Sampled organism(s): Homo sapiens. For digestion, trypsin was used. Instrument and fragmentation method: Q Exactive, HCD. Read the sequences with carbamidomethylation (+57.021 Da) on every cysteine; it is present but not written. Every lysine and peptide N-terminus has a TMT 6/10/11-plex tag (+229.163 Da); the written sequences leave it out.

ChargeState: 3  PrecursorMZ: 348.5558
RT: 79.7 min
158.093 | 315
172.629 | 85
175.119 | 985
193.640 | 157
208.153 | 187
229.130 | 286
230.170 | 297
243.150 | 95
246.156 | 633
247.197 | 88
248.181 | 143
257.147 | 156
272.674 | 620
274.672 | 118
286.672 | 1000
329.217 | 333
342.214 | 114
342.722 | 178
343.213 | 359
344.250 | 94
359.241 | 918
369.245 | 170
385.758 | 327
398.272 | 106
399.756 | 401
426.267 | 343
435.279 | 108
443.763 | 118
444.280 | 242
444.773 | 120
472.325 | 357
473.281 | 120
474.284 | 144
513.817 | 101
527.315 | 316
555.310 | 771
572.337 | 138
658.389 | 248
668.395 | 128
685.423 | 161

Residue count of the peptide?
Length: 7 residues.

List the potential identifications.
RGEILAR, 0.99

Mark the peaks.
175.119 (y1), 246.156 (y2), 359.241 (y3), 472.325 (y4), 658.389 (y6), 193.640 (b1++), 572.337 (b3), 286.672 (b3++), 685.423 (b4), 343.213 (b4++), 399.756 (b5++), 435.279 (b6++), 158.093 (y1-NH3), 229.130 (y2-NH3), 342.214 (y3-NH3), 426.267 (b2-NH3), 555.310 (b3-NH3), 668.395 (b4-NH3), 230.170 (cleaved tag)

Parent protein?
VPS35 endosomal protein-sorting factor-like (VPS35L, Q7Z3J2), residues 121 to 127.

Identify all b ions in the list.
b1, b3, b4, b5 and b6.

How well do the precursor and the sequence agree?
The theoretical value, m/z 348.5556, yields a relative error of +0.5 ppm.